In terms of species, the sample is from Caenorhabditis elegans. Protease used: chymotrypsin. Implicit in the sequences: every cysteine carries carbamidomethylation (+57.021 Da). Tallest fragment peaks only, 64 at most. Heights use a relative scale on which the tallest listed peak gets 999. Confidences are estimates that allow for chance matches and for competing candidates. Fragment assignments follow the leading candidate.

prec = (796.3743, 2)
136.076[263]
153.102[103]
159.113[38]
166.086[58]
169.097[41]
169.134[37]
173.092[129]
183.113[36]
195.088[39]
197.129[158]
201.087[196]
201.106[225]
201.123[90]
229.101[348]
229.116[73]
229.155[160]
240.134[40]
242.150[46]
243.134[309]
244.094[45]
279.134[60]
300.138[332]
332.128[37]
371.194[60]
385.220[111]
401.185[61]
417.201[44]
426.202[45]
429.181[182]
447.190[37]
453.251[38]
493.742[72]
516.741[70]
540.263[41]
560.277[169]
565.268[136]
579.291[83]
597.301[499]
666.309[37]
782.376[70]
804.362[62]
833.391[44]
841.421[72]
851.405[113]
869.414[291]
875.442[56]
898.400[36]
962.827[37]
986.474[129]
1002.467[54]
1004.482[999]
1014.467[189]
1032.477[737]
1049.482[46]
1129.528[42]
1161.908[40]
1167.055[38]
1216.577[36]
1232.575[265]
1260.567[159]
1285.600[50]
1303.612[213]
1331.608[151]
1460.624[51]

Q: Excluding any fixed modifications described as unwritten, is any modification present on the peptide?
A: Yes. Present: deamidation on N5.

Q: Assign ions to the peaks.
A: imm. Y = 136.08, internal AE-CO = 173.09, internal AE = 201.09, internal PM-CO = 201.11, a2 = 201.12, internal PM = 229.10, b2 = 229.12, y2-H2O = 243.13, internal PMA = 300.14, internal MAE = 332.13, b3 = 385.22, b8-H2O++ = 426.20, internal PMAE = 429.18, b9++ = 516.74, y5 = 560.28, b10++ = 565.27, b5-H2O = 579.29, b5 = 597.30, b12++ = 666.31, b7 = 782.38, a8 = 841.42, b8-H2O = 851.41, b8 = 869.41, a9 = 1004.48, b9-H2O = 1014.47, b9 = 1032.48, b10 = 1129.53, a11 = 1232.58, b11 = 1260.57, a12 = 1303.61, b12 = 1331.61

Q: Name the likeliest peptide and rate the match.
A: {"EVRPN[+0.9840]GQSYPMAEL": "98%"}

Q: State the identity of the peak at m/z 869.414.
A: m/z 869.414 = b8; the first 8 residues (EVRPNGQS), charge 1+.